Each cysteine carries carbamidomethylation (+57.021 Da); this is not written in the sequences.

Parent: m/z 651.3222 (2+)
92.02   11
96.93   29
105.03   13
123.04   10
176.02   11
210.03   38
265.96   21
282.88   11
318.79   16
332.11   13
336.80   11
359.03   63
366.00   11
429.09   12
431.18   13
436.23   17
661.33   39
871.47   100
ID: VSEDPISTNPSR
Estimated confidence: tentative
Observed mass: 1300.630 Da
Identified fragments: 332.11 -> int. SED; 431.18 -> b4; 436.23 -> y8^2+; 661.33 -> y6; 871.47 -> y8

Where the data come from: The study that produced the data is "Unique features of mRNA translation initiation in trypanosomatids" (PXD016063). Species listed for the study: Leishmania tarentolae and Trypanosoma cruzi strain CL Brener. Protein cleavage by trypsin. Mass spectrometer: Q Exactive.